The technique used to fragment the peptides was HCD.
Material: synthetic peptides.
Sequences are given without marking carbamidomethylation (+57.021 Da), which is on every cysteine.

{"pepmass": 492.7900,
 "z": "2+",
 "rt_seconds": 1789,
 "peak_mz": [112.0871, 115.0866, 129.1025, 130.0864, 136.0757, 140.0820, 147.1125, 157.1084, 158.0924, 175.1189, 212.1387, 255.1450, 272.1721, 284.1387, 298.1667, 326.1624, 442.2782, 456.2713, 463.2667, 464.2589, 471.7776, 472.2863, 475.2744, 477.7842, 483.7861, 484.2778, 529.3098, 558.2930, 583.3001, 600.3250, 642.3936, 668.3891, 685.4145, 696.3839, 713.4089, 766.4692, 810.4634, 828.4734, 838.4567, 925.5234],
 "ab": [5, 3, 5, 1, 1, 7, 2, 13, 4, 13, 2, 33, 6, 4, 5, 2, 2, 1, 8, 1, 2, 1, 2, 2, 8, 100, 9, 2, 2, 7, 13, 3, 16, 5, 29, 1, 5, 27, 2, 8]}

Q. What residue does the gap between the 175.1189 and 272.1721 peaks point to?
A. The peaks are 97.0532 apart, matching proline (P) with residue mass 97.0528.

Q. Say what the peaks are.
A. 175.1189 is y1 | 272.1721 is y2 | 442.2782 is y4 | 529.3098 is y5 | 642.3936 is y6 | 828.4734 is y7 | 456.2713 is b3 | 600.3250 is b5 | 713.4089 is b6 | 810.4634 is b7 | 157.1084 is y1-H2O | 158.0924 is y1-NH3 | 255.1450 is y2-NH3 | 326.1624 is b2-NH3 | 583.3001 is b5-NH3 | 696.3839 is b6-NH3 | 685.4145 is a6 | 483.7861 is p-H2O++ | 484.2778 is p-NH3++ | 112.0871 is imm(R-NH3)

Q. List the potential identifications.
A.
- RWISGLPR (confident, 99%)

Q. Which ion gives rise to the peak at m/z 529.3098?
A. Identity of m/z 529.3098: y5 - the last 5 residues (SGLPR), charge 1+.